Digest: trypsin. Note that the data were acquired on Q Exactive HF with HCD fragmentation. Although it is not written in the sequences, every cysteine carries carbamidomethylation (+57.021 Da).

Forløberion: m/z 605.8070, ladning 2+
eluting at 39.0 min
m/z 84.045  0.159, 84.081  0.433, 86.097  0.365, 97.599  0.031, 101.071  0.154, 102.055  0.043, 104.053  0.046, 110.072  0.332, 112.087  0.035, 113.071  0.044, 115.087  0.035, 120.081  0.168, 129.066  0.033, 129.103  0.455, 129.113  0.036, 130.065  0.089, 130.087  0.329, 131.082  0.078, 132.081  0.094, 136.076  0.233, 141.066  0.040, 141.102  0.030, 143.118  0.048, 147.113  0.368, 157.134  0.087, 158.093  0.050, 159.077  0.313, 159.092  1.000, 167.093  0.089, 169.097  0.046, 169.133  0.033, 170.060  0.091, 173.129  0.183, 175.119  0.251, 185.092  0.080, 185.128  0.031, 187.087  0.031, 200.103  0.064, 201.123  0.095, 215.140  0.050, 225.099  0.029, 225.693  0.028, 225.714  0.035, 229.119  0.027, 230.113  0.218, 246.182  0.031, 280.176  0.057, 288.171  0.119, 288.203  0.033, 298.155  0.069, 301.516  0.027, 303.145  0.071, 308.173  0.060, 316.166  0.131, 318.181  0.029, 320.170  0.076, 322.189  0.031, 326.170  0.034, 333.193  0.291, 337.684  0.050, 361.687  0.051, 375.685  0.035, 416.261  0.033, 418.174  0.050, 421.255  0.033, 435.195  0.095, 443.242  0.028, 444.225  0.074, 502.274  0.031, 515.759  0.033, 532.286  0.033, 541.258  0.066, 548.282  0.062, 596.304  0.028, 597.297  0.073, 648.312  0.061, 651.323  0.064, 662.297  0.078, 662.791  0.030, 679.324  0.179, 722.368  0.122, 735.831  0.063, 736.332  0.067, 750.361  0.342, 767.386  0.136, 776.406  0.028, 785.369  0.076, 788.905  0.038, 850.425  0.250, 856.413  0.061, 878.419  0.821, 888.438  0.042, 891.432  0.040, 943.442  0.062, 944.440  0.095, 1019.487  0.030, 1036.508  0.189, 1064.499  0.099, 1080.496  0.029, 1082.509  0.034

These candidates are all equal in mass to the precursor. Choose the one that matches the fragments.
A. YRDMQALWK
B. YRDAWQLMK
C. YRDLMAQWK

C, sequence YRDLMAQWK.

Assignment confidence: 99%
Peak labels: 84.045 = imm(Q-NH3), 84.081 = imm(K-NH3), 86.097 = imm(L/I), 101.071 = imm(Q), 104.053 = imm(M), 112.087 = imm(R-NH3), 129.103 = y1-H2O+, 129.113 = imm(R), 130.087 = y1-NH3+, 136.076 = imm(Y), 147.113 = y1+, 159.092 = imm(W), 200.103 = internal AQ, 201.123 = internal DL-CO, 229.119 = internal DL, 303.145 = b2-NH3+, 316.166 = y2-NH3+, 320.170 = b2+, 333.193 = y2+, 375.685 = b6++, 418.174 = b3-NH3+, 435.195 = b3+, 443.242 = y3-H2O+, 444.225 = y3-NH3+, 515.759 = y8-NH3++, 532.286 = y4+, 548.282 = b4+, 597.297 = prec-NH3++, 662.297 = b5-NH3+, 679.324 = b5+, 722.368 = a6+, 750.361 = b6+, 776.406 = y6+, 850.425 = a7+, 878.419 = b7+, 891.432 = y7+, 1036.508 = a8+, 1064.499 = b8+
Another precursor seems to contribute: TGAIFGGEHSAHYYFR, charge 3, m/z 604.95; its peaks: 159.077 = b2+, 175.119 = y1+, 230.113 = b3+, 322.189 = y2+, 648.312 = y4+, 785.369 = y5+, 856.413 = y6+, 943.442 = y7+, 1080.496 = y8+